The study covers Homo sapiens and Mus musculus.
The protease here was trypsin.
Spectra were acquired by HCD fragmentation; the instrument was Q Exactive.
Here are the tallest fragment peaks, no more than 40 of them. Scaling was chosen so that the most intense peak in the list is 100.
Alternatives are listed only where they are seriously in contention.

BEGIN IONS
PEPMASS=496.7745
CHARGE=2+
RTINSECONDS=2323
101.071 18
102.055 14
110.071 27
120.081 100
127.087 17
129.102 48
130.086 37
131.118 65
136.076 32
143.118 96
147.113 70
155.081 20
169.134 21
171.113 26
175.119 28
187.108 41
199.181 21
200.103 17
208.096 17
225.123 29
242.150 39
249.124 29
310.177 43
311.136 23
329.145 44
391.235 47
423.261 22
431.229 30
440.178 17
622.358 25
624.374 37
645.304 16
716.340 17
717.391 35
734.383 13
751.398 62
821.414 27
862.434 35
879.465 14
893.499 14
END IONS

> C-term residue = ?
It is lysine (K).

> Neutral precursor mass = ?
Applying (m/z − 1.00728) × 2 yields 991.534 Da.

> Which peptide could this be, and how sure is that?
LQEAQLYK
Certainty: very high, 99%

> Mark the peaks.
mz,ion
147.11,y1
310.18,y2
423.26,y3
622.36,y5
751.40,y6
879.47,y7
242.15,b2
129.10,y1-18
130.09,y1-17
862.43,y7-17
431.23,y7-18^2+
225.12,b2-17
311.14,internal QEA-18
329.15,internal QEA
101.07,Imm-Q
102.06,Imm-E
136.08,Imm-Y